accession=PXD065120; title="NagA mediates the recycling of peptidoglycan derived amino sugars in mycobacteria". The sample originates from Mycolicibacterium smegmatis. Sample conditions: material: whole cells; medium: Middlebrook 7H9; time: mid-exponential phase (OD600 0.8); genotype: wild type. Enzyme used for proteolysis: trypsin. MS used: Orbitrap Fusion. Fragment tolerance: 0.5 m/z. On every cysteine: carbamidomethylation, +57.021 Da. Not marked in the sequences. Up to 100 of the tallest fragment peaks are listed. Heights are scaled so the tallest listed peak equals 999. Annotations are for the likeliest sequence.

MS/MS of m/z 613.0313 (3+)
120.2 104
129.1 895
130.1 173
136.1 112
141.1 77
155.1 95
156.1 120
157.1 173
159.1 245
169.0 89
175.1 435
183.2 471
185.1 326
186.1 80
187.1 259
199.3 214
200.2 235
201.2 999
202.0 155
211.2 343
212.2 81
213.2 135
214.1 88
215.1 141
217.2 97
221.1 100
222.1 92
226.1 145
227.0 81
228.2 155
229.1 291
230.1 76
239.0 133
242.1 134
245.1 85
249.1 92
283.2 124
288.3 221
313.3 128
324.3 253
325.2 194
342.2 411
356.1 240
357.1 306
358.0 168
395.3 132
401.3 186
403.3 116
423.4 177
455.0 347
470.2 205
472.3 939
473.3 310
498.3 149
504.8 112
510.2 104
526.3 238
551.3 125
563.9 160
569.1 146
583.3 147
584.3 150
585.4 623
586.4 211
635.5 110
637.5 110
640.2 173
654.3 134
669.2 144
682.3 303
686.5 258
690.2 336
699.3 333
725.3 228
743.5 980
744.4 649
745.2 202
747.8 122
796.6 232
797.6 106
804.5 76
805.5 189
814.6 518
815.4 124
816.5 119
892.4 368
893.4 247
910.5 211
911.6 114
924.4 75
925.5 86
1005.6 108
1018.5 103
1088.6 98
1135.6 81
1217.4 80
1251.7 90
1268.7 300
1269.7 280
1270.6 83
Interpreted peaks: 201.2 = a2; 743.5 = y7; 472.3 = y4; 585.4 = y5; 814.6 = y8; 175.1 = y1; 342.2 = b3; 211.2 = b2-18; 699.3 = y13^2+; 473.3 = y4 13C; 1268.7 = y12; 229.1 = b2; 1269.7 = y12 13C; 686.5 = y6; 288.3 = y2; 910.5 = b8; 805.5 = y15^2+; 401.3 = y3; 157.1 = y1-18; 815.4 = y8 13C; 911.6 = b8 13C; 1005.6 = b9-18
Proposed peptides:
1) EVLVKPEDLAGTLALIR 0.99
Formula: C83H145N21O25; Error: +0.0 ppm; Matched intensity: 38%; Backbone bonds with an ion: 13 of 16; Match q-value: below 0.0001; Observed mass: 1836.072 Da